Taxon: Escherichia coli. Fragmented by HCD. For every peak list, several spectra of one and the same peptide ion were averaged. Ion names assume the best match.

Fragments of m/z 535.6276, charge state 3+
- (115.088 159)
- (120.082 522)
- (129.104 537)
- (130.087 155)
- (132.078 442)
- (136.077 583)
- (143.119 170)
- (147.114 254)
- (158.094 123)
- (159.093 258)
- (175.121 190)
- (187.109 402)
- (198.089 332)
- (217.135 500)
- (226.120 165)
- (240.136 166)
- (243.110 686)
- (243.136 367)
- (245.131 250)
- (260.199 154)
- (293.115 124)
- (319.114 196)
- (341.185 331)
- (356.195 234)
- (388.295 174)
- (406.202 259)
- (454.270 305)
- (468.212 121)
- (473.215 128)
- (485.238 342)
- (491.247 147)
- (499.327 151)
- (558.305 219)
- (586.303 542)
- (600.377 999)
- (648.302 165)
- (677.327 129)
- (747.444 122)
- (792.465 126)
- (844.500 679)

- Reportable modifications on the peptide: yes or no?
  Yes, carbamidomethylation on the N-terminus.

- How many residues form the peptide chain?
  13 residues.

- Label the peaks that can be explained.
  m/z 120.082: F immonium
m/z 129.104: y1-H2O
m/z 130.087: y1-NH3
m/z 136.077: Y immonium
m/z 147.114: y1
m/z 217.135: internal-PF-CO
m/z 243.110: b2
m/z 243.136: internal-IE
m/z 245.131: internal-PF
m/z 260.199: y2
m/z 293.115: internal-EY
m/z 341.185: internal-PDK
m/z 356.195: b3
m/z 388.295: y3
m/z 406.202: internal-IEY
m/z 454.270: internal-PDKL
m/z 468.212: b4-NH3
m/z 485.238: b4
m/z 600.377: y5
m/z 648.302: b5
m/z 747.444: y6
m/z 844.500: y7

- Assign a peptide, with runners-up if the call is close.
  [+57.0215]-GQIEYIPFPDKLK
Match confidence: 99%

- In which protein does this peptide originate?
  ADP-L-glycero-D-manno-heptose-6-epimerase (hldD, P67910), residues 257 to 269.